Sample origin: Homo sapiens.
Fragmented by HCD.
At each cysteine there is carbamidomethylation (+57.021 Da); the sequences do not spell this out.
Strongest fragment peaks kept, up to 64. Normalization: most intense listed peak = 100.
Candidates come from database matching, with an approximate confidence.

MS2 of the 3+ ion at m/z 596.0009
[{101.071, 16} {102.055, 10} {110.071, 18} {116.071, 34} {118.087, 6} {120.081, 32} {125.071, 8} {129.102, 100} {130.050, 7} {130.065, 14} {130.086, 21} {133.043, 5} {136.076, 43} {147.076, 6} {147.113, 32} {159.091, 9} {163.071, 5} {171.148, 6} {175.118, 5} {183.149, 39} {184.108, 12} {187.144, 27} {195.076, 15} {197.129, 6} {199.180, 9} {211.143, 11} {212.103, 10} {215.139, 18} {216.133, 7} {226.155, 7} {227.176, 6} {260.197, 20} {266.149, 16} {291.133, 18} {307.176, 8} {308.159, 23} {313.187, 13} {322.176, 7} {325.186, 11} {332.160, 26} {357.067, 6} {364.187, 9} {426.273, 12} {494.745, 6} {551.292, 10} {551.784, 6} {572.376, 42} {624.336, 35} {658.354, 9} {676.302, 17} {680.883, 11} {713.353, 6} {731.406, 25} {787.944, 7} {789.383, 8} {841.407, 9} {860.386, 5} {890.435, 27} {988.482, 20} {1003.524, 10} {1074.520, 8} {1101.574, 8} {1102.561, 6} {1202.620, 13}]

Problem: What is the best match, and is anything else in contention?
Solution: {"NPITIFQERDPSKIK": "firm, 99%"}

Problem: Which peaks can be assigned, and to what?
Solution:
- 101.071: Imm-Q
- 102.055: Imm-E
- 120.081: Imm-F
- 129.102: y1-H2O
- 130.086: y1-NH3
- 147.113: y1
- 184.108: a2
- 195.076: b2-NH3
- 212.103: b2
- 260.197: y2
- 307.176: b3-H2O
- 308.159: b3-NH3
- 313.187: internal PSK
- 325.186: b3
- 426.273: internal PSKI
- 572.376: y5
- 624.336: y10++
- 680.883: y11++
- 731.406: y12++
- 787.944: y13++